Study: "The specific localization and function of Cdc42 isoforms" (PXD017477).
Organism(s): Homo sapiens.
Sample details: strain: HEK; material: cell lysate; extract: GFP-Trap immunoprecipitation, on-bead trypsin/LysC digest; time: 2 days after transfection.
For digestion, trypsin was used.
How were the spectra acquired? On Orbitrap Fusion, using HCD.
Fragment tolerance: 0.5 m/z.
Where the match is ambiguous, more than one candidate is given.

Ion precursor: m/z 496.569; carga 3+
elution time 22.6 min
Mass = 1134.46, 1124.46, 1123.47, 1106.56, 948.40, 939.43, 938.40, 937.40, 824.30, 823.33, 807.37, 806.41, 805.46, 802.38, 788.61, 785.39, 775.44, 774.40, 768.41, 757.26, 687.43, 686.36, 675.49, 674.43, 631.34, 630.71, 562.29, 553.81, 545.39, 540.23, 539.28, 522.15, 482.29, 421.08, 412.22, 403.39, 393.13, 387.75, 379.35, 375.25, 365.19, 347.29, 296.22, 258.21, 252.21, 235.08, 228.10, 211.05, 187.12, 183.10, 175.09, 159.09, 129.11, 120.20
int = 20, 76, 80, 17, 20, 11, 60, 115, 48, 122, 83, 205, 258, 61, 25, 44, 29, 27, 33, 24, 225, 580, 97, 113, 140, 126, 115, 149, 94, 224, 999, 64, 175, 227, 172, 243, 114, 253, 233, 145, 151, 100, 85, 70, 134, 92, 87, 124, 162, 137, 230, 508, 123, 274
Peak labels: 175.09 = y1 +R, 482.29 = y4 +SGY, 539.28 = y5 +G, 686.36 = y6 +F, 823.33 = y7 +H, 412.22 = y7²⁺, 937.40 = y8 +N, 1123.47 = y9 +W, 562.29 = y9²⁺, 375.25 = y9³⁺, 630.71 = y10²⁺ +H, 421.08 = y10³⁺, 228.10 = b2 +LN, 365.19 = b3 +H, 183.10 = b3²⁺, 802.38 = b6 +WNH, 403.39 = y7-H2O²⁺, 211.05 = b2-NH3, 347.29 = b3-H2O, 785.39 = b6-NH3, 774.40 = a6, 120.20 = F immonium, 159.09 = W immonium, 540.23 = y5 M+1, 687.43 = y6 M+1, 824.30 = y7 M+1, 938.40 = y8 M+1
ID: LNHWNHFGSGYR 99%
Modified residues: none
Intensity explained: 66%
Bonds covered: 8 of 11
Organism: Homo sapiens
Measured neutral mass: 1486.685 Da
Termini: one end was not made by the enzyme
Residues the ladder does not order: L1-N2, S9-Y11